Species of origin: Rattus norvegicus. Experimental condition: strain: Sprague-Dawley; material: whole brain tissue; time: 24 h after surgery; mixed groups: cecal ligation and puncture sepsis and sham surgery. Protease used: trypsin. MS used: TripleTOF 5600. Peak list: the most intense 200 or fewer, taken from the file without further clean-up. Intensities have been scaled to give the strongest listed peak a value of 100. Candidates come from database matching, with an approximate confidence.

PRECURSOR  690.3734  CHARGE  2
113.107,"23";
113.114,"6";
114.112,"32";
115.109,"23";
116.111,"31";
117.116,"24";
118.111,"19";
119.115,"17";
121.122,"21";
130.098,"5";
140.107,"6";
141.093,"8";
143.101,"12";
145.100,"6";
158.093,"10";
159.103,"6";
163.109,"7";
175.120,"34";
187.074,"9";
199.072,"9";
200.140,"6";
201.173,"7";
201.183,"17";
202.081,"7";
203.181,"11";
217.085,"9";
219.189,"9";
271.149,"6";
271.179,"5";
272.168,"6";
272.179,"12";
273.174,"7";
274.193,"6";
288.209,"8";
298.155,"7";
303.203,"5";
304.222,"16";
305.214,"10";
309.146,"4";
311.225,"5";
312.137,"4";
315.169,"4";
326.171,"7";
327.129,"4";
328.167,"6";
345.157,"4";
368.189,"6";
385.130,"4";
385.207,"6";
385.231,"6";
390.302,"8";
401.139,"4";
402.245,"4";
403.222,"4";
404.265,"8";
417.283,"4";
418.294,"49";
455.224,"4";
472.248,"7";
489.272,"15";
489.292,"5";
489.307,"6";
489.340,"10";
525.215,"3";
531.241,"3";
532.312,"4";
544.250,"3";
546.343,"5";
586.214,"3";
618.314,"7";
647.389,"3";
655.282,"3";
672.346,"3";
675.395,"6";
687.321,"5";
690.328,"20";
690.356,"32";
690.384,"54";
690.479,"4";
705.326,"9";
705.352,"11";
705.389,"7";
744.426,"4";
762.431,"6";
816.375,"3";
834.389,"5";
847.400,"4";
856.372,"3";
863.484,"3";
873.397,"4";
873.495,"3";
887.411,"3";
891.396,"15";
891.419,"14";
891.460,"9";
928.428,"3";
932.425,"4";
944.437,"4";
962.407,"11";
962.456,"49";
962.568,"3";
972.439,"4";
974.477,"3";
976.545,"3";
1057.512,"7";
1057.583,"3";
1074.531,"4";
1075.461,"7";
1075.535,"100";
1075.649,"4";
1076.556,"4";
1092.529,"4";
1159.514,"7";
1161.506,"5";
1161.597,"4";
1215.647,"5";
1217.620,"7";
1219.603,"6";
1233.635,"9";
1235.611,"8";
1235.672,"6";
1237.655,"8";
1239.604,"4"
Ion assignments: y(1) (175.120) | y(2) (288.209) | y(3) (402.245) | y(4) (489.272) | y(5) (618.314) | y(6) (705.352) | y(7) (834.389) | y(8) (891.419) | y(9) (962.456) | b(1) (418.294) | b(2) (489.340) | b(3) (546.343) | b(4) (675.395) | b(5) (762.431) | b(6) (891.460) | b(8) (1092.529) | y(1)-NH3 (158.093) | y(2)-NH3 (271.179) | y(4)-NH3 (472.248) | y(7)-H2O (816.375) | y(8)-H2O (873.397) | y(9)-H2O (944.437) | b(5)-H2O (744.426) | b(8)-H2O (1074.531) | b(8)-NH3 (1075.535) | a(1) (390.302) | int(SN) (202.081) | whole tag (305.214) | tag reporter (113.107) | tag reporter (113.114) | tag reporter (114.112) | tag reporter (115.109) | tag reporter (116.111) | tag reporter (117.116) | tag reporter (118.111) | tag reporter (119.115) | tag reporter (121.122)
Peptide call: (itraq8)-LAGESESNLR
Certainty: secure
Mods: an iTRAQ 8-plex tag on the N-terminus; Protein match: Transitional endoplasmic reticulum ATPase (Vcp, P46462); Protein positions: 278-287; Species: Rattus norvegicus; Order not fixed by the main ion series: none